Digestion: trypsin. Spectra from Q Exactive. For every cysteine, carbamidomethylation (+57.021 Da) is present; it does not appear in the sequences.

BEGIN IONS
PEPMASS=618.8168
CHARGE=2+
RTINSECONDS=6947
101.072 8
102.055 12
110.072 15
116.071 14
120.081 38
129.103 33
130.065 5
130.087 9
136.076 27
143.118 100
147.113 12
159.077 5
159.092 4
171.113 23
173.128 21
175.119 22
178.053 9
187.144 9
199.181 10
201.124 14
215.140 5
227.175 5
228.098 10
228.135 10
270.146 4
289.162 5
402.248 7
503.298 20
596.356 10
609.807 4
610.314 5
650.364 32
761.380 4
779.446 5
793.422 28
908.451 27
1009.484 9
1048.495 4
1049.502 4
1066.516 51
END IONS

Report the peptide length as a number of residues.
11 amino acid residues.

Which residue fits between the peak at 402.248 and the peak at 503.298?
The residue matching the gap of 101.050 is threonine (T), residue mass 101.048.

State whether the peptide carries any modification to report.
Yes, it bears oxidation on M7.

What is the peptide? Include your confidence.
AVSDTLM[Oxidation]TINR
Confidence: secure, 99%
Close rivals: none

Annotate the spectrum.
a(2)	143.118
b(2)	171.113
y(1)	175.119
y(2)	289.162
y(3)	402.248
y(4)	503.298
parent-H2O²⁺	609.807
parent-NH3²⁺	610.314
y(9)-H2O	1048.495
y(9)-NH3	1049.502
y(9)	1066.516